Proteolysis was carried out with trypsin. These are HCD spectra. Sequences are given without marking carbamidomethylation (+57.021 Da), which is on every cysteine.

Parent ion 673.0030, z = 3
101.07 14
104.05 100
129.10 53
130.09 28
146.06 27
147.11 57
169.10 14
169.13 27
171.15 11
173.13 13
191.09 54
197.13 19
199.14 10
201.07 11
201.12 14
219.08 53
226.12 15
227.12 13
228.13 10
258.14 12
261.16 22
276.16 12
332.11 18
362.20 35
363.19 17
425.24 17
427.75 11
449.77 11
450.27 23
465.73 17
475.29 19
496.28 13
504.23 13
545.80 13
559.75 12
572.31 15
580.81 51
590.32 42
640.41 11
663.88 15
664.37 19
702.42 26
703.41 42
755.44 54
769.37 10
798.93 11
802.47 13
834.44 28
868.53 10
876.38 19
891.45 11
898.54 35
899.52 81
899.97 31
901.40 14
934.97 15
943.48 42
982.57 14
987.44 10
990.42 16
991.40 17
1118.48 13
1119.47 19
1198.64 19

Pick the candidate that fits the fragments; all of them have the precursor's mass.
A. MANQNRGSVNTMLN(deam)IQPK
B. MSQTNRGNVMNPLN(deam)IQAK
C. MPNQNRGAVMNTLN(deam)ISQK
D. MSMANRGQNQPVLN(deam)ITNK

D, which is MSMANRGQNQPVLN(deam)ITNK.

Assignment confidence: 0.99
Fragment matches: 104.05 -> Imm-M; 899.52 -> y8; 147.11 -> y1; 191.09 -> a2; 129.10 -> y1-H2O; 219.08 -> b2; 943.48 -> y17^2+; 703.41 -> y6; 590.32 -> y5; 362.20 -> y3; 899.97 -> y16^2+; 834.44 -> y15^2+; 130.09 -> y1-NH3; 169.13 -> internal PV-CO; 450.27 -> y8^2+; 261.16 -> y2; 197.13 -> internal PV; 876.38 -> b8; 475.29 -> y4; 332.11 -> b3-H2O; 425.24 -> internal PVLN(deam); 990.42 -> b9; 934.97 -> y17-NH3^2+; 226.12 -> internal QP; 101.07 -> Imm-Q; 1118.48 -> b10; 802.47 -> y7; 559.75 -> b10^2+; 798.93 -> y14^2+; 891.45 -> y16-NH3^2+; 201.07 -> b2-H2O